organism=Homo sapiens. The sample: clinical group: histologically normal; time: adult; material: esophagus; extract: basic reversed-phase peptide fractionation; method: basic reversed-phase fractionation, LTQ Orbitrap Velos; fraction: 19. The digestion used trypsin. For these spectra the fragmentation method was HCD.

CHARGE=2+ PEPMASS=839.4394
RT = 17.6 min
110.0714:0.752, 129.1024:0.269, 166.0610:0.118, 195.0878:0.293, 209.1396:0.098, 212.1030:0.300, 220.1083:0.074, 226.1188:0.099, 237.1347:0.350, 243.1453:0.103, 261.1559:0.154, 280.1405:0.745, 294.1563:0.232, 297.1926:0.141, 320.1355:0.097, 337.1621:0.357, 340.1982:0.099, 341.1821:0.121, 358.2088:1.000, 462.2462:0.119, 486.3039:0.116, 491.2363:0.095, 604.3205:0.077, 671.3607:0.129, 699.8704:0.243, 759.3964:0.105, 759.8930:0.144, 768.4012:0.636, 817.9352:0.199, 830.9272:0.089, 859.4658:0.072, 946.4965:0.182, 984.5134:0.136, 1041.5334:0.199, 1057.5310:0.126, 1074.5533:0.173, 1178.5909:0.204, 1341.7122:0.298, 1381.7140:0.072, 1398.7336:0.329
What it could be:
  [Carbamyl]-VHGPGIQSGTTNKPNK, high
Mods: carbamylation on the N-terminus
Calculated monoisotopic mass: 1676.8594 Da
Mass error: +2.9 ppm
Matched intensity: 77%
Protein's organism: Homo sapiens
Order not fixed by the main ion series: P4-G5, G9-N12, N15-K16
Fragment annotation: imm. H at 110.0714, y1-H2O at 129.1024, internal HG at 195.0878, internal PN at 212.1030, y2-H2O at 243.1453, y2 at 261.1559, b2 at 280.1405, b3 at 337.1621, y3-H2O at 340.1982, y3-NH3 at 341.1821, y3 at 358.2088, y4 at 486.3039, b5 at 491.2363, b6 at 604.3205, y13^2 at 671.3607, y14^2 at 699.8704, y15-H2O^2 at 759.3964, y15-NH3^2 at 759.8930, y15^2 at 768.4012, prec-NH3^2 at 830.9272, y8 at 859.4658, y9 at 946.4965, y10-NH3 at 1057.5310, y10 at 1074.5533, y13 at 1341.7122, y14-NH3 at 1381.7140, y14 at 1398.7336